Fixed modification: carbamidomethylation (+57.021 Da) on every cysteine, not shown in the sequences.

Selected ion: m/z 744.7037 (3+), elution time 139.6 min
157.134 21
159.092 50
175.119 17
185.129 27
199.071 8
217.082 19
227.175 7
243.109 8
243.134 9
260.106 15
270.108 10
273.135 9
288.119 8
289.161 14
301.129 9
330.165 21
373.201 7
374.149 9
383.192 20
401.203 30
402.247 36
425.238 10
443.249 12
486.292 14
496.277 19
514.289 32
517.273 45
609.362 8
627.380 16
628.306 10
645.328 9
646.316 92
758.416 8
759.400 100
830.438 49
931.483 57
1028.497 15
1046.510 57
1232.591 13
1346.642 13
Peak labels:
175.119  y1
289.161  y2
402.247  y3
517.273  y4
646.316  y5
759.400  y6
830.438  y7
931.483  y8
1046.510  y9
1232.591  y10
1346.642  y11
185.129  b2
401.203  b4
514.289  b5
758.416  b7
628.306  y5-H2O
1028.497  y9-H2O
383.192  b4-H2O
496.277  b5-H2O
609.362  b6-H2O
157.134  a2
486.292  a5
199.071  int SE-H2O
217.082  int SE
227.175  int IL
243.109  int QN
243.134  int EI
260.106  int MQ
270.108  int ASE-H2O
273.135  int NW-CO
288.119  int ASE
301.129  int NW
330.165  int SEI
374.149  int MQN
443.249  int SEIL
159.092  immonium W
Putative peptide: LASEILMQNWDTALEDLNR (0.99)
Chemical formula: C96H154N26O33S | Precursor error: +0.0 ppm | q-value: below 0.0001 | Stretches of unproven order: L1-A2, S3-E4, L6-M7

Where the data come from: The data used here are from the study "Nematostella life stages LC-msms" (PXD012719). The sample was taken from Nematostella vectensis. Cleavage enzyme: trypsin. Instrument and fragmentation method: Q Exactive, HCD.